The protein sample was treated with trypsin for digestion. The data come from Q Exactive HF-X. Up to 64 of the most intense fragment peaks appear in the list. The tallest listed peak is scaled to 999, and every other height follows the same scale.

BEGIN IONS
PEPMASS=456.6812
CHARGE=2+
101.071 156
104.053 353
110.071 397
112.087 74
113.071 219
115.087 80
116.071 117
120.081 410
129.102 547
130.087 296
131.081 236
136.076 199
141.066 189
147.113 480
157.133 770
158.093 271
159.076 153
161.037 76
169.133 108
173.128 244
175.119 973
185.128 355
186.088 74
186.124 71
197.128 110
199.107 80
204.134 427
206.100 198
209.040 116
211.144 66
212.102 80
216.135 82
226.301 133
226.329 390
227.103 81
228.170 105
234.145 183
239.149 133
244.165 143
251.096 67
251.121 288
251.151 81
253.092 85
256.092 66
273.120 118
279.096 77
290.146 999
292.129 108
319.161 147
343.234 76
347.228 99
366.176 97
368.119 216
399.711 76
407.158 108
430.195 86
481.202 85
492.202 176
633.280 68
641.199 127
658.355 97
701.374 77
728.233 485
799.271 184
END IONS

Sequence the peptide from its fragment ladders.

A precursor at m/z 456.6812 with charge 2+ means a neutral mass of 911.348 Da.

y-ion ladder, read starting at the C-terminus, from H2O plus a proton (19.018):
y1 175.119: +156.101 = R
y2 290.146: +115.027 = D
y4 492.202: +202.056 = maybe D + S; order not shown
y5 641.199: +148.997 = C(+45.99)
y6 728.233: +87.034 = S
y7 799.271: +71.038 = A
From: last y ion; to: whole peptide (MH+); difference: 113.08 = L/I

Partial sequence: LASC(mmts)[202.056 Da]DR. L = Leu or Ile.

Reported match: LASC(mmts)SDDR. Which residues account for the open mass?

202.056: SD, 202.059 by calculation
Peptide mass: 911.348 Da (calculated).

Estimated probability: 0.99
Fragment annotation:
112.09	imm. R-NH3
157.13	a2
158.09	y1-NH3
175.12	y1
185.13	b2
244.17	a3
273.12	y2-NH3
290.15	y2
492.20	y4
641.20	y5
728.23	y6
799.27	y7